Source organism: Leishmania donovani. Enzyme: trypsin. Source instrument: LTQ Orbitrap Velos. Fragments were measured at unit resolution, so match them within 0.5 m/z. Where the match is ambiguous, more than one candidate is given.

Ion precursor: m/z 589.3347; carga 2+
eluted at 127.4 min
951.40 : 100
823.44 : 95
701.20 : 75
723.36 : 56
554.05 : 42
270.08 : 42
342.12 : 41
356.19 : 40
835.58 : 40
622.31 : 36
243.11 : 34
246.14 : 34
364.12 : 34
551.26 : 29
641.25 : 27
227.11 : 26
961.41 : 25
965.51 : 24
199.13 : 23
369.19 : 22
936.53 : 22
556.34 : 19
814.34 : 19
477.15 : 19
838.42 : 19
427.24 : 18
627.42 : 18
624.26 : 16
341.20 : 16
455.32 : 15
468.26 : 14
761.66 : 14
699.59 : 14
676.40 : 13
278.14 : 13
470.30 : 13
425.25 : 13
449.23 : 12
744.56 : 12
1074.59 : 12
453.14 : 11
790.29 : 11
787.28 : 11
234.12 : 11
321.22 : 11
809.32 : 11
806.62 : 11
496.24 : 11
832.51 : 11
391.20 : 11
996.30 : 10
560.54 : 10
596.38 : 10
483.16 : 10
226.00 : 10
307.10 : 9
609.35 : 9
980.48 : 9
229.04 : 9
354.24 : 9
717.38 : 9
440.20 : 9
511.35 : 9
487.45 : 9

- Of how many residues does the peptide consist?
  11 residues.

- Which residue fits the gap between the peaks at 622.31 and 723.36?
  The two peaks differ by 101.05; this matches threonine (T), residue mass 101.05.

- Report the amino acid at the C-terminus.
  Residue: lysine (K).

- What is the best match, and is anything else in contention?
  LLDLTASMVSK
ID confidence: 0.99
Also possible: none

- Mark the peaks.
  199.13 a2
227.11 b2
234.12 y2
342.12 b3
427.24 a4
455.32 b4
551.26 y5
556.34 b5
609.35 b6-H2O
622.31 y6
627.42 b6
723.36 y7
951.40 y9

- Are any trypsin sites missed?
  The peptide contains none.

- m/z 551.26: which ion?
  m/z 551.26: y5, the last 5 residues (SMVSK), charge 1+.

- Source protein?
  Voltage-dependent anion-selective channel, putative (CGC20_37125, A0A3S5H502), residues 184 to 194.